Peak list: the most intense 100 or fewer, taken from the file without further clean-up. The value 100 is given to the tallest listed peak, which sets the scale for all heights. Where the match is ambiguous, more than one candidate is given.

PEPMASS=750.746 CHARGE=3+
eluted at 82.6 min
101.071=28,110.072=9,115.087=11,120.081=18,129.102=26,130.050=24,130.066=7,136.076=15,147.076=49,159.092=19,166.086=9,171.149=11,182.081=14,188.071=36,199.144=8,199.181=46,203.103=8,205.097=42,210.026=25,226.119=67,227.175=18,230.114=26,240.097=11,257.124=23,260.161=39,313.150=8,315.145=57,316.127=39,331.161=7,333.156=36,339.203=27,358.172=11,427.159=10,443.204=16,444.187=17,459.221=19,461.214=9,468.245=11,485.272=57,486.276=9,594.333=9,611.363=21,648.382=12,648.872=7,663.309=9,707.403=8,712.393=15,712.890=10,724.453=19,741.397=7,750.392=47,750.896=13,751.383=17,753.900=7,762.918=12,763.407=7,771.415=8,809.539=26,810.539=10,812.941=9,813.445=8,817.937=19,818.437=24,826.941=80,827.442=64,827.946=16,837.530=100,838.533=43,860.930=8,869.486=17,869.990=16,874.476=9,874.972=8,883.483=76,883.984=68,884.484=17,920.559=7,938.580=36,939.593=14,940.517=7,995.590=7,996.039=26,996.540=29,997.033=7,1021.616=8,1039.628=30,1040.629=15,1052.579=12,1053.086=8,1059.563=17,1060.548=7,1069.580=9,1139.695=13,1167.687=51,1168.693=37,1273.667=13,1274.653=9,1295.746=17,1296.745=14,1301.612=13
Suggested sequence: KPTYQDRVAPPGLTQIPQIQ
Conf.: very likely, 90%
Calculated mass: 2249.2168 Da
Explained intensity: 36%
Backbone bonds with an ion: 7 of 19
Protein: Sodium/potassium-transporting ATPase subunit beta-1 (ATP1B1, P05026)
Position in protein: 65-84
Measured neutral mass: 2249.216 Da
Peptide ends: one end was not made by the enzyme
Interpreted peaks: {"101.071": "immonium Q", "130.050": "y1-NH3", "136.076": "immonium Y", "147.076": "y1", "260.161": "y2", "339.203": "int(QIP)", "358.172": "b6-H2O^2", "468.245": "y4-NH3", "485.272": "y4", "486.276": "y4 isotope", "712.393": "b13^2", "712.890": "b13^2 isotope", "753.900": "b14-H2O^2", "762.918": "b14^2", "817.937": "b15-H2O^2", "818.437": "b15-H2O^2 isotope", "826.941": "b15^2", "827.442": "b15^2 isotope", "827.946": "b15^2 2nd isotope", "874.476": "b16-H2O^2", "874.972": "b16-H2O^2 isotope", "883.483": "b16^2", "883.984": "b16^2 isotope", "884.484": "b16^2 2nd isotope", "996.039": "b18^2", "996.540": "b18^2 isotope", "1052.579": "b19^2", "1053.086": "b19^2 isotope", "1059.563": "b9"}

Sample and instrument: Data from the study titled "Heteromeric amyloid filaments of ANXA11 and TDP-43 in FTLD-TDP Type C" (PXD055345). The sample under study is from Homo sapiens. Recorded for this sample: material: prefrontal cortex, sarkosyl-insoluble filament extract; clinical group: FTLD-TDP type C; extract: sarkosyl-insoluble, chymotrypsin digest; fraction: 3. Protein cleavage by chymotrypsin. Instrument used: Q Exactive Plus. Fragmentation used: HCD.